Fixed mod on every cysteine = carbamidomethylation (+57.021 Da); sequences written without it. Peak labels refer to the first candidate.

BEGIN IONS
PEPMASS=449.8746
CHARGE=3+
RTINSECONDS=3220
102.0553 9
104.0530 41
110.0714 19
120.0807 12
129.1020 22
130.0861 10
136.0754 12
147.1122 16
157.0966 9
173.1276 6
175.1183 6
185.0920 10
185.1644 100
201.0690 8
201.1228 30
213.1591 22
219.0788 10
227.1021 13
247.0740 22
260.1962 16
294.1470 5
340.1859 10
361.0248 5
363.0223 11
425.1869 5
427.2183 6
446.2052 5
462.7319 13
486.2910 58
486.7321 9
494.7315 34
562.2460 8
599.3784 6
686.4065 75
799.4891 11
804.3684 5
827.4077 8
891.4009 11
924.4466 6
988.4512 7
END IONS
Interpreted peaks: 147.11 y1; 294.15 y2; 425.19 y3; 562.25 y4; 804.37 y6; 891.40 y7; 446.21 y7^2; 988.45 y8; 494.73 y8^2; 247.07 b2; 129.10 y1-H2O; 130.09 y1-NH3; 827.41 y7-CH4SO; 462.73 y8-CH4SO^2; 219.08 a2; 427.22 int(PSLE); 102.06 immonium E; 104.05 immonium M; 110.07 immonium H
Best hit: MDLPSLEHMM(ox)K
Certainty: 90%
Runners-up: MDLPSLEHM(ox)MK (5%)
Theoretical neutral mass: 1346.6033 Da
Explained intensity: 37%
Bond coverage: 8 of 10
Protein match: Spermatogenesis-associated protein 32 (SPATA32, Q96LK8)
Organism: Homo sapiens
Observed mass: 1346.602 Da
Residues whose order the peaks leave open: M1-D2, L6-E7

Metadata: The sample material stems from Homo sapiens. Recorded for this sample: material: ejaculated spermatozoa. Proteins were proteolysed with trypsin. The technique used to fragment the peptides was HCD.